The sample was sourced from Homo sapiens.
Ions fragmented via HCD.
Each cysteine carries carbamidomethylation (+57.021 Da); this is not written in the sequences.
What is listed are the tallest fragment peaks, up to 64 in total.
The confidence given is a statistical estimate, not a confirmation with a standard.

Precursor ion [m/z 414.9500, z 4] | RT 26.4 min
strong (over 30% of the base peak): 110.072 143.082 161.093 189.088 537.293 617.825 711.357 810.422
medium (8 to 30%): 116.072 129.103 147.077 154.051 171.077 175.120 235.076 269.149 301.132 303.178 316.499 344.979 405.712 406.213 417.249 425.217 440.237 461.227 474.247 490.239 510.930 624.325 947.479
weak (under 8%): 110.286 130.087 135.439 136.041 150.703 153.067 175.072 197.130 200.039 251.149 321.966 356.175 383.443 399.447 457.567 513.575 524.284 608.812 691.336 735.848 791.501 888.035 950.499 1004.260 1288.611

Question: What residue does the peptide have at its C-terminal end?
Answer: Arginine, i.e. R.

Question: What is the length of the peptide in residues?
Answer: Peptide length = 15 residues.

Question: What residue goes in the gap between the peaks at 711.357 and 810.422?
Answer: Subtraction gives 99.065, which matches the residue mass of valine (V) (99.068).

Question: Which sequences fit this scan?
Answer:
1. TSSM[Oxidation]SSLHVSSPHQR 90%

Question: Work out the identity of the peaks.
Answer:
ion	m/z
y(1)	175.120
y(2)	303.178
y(3)	440.237
y(4)	537.293
y(4)++	269.149
y(5)	624.325
y(6)	711.357
y(6)++	356.175
y(7)	810.422
y(7)++	405.712
y(8)	947.479
y(8)++	474.247
y(8)+++	316.499
y(11)++	617.825
y(12)++	691.336
y(12)+++	461.227
y(13)+++	490.239
b(2)	189.088
y(11)-H2O++	608.812
b(2)-H2O	171.077
a(2)	161.093
int(SS-CO)	147.077
int(SS)	175.072
int(SM[Oxidation])	235.076
int(LH)	251.149
int(SSLH)	425.217
H immonium	110.072